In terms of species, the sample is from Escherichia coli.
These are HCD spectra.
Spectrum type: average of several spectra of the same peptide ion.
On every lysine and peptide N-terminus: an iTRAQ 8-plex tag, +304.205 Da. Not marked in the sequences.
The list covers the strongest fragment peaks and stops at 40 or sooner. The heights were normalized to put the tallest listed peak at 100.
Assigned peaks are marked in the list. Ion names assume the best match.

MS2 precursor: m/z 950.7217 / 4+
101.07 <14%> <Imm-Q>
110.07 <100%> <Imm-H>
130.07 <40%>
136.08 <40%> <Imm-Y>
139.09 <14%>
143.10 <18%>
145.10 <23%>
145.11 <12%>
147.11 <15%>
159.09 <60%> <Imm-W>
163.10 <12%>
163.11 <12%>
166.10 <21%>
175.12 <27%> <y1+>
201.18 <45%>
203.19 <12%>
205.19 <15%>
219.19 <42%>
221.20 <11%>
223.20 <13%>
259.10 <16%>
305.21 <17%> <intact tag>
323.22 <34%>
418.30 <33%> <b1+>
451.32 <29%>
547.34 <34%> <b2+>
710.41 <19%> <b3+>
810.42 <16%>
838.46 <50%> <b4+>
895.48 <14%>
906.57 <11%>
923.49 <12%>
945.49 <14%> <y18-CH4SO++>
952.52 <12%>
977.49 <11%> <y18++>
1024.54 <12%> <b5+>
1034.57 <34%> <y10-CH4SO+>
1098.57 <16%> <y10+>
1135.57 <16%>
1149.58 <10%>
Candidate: LEYQWTNNIGDAHTIGTRPDN[+0.9840]GM[+15.9949]LSLGVSYR
Confidence: fairly confident, 85%
Modified residues: deamidation on N21 and oxidation on M23 | Molecular formula: C158[13C]7H255N46[15N]O54S | Bonds covered: 8 of 30 | From protein: Outer membrane protein A (ompA, P0A910) | Location: 160-190 | Protein's organism: Escherichia coli | Order not shown by the fragments: T6-H13, T14-N21, G22-Y30